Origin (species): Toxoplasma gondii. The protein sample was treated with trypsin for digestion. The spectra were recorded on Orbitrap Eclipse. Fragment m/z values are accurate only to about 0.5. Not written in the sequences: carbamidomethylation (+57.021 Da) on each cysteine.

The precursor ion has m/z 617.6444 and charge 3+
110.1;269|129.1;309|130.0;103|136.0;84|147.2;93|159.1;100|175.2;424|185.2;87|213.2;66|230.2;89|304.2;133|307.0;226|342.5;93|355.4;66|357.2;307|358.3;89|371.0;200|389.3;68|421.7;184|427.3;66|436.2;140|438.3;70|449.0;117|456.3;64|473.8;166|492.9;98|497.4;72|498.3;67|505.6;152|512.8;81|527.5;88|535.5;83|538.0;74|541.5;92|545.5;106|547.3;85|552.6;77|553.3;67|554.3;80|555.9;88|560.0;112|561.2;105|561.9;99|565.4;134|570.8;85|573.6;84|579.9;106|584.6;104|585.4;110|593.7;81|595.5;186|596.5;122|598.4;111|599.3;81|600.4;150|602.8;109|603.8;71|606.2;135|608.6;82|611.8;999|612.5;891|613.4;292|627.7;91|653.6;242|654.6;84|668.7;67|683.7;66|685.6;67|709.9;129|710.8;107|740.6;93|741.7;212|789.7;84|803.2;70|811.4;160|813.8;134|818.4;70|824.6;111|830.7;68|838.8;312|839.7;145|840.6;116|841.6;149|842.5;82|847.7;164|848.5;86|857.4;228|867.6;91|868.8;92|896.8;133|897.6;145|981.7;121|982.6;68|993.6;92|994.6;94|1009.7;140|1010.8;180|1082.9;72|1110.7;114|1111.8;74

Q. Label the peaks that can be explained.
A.
175.2  y1
304.2  y2
427.3  y7++
1009.7  y8
505.6  y8++
585.4  b5
357.2  b6++
421.7  b7++
838.8  b14++
230.2  a2
740.6  y12++ or y6
611.8  prec-H2O+++
110.1  immonium H

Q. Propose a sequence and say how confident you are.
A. EQNGRQERLEAHVER
Posterior probability: 0.90

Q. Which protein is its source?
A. Tyrosine specific protein phosphatases domain-containing protein (TGME49_305790, S8F1R5), residues 715 to 729.

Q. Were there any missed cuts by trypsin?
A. The sequence shows 2: after R5 and R8.

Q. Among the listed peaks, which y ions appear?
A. y1, y2, y7 and y8.

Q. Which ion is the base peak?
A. The peak at m/z 611.8 is the ion prec-H2O+++, which here means the whole peptide after loss of water.